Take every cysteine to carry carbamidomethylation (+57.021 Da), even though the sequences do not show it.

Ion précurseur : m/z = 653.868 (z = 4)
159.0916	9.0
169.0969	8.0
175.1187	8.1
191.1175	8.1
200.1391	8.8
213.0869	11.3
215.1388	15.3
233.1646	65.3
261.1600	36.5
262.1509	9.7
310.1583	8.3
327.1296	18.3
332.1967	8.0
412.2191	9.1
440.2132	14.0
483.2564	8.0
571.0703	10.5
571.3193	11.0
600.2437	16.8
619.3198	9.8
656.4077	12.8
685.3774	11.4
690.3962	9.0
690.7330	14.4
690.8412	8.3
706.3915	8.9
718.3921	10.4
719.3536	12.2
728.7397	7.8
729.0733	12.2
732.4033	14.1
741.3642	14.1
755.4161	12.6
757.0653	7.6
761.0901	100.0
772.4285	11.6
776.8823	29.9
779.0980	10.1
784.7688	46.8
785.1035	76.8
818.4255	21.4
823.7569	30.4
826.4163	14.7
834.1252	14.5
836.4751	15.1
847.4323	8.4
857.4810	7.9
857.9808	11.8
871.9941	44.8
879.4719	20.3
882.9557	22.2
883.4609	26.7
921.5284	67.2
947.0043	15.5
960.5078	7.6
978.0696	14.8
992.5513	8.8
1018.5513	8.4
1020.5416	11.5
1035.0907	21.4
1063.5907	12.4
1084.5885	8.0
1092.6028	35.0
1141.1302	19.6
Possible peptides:
1. IFAPDNIVAKSRFWYFLRQLK (secure)
PTMs: none
Theoretical neutral mass: 2611.4427 Da
Matched intensity: 58%
Backbone bonds with an ion: 9 of 20
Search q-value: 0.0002
From protein: Large ribosomal subunit protein eL20 (RpL18A, P41093)
Location: 32-52
Observed mass: 2611.443 Da
Interpreted peaks:
- 761.09: y18+++
- 785.10: y19+++ 13C
- 921.53: y14++
- 233.16: a2
- 784.77: y19+++
- 871.99: y13++
- 261.16: b2
- 1092.60: y17++
- 1035.09: y16++
- 1141.13: y18++
- 327.13: int. PDN
- 836.48: y12++
- 978.07: y15++
- 690.73: y16+++ 13C
- 440.21: int. PDNI
- 729.07: y17+++ 13C
- 772.43: y11++
- 213.09: int. PD
- 571.32: y18++++ 13C
- 571.07: y18++++
- 690.40: y16+++
- 159.09: immonium W
- 200.14: int. AK
- 169.10: int. AP
- 332.20: b3
- 728.74: y17+++
Further peaks fit a co-eluting peptide: ELALFLWNTAK (2+), giving y5 619.32, y6 732.40, y7 879.47, y8 992.55, y9 1063.59

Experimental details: This one is from Drosophila melanogaster. Experimental condition: material: ovary; genotype: transgenic Zucchini-TurboID; treatment: bait: Zucchini-TurboID; extract: streptavidin-enriched biotinylated peptides. Protein digestion was performed with trypsin. Fragmentation: HCD; instrument: Orbitrap Eclipse.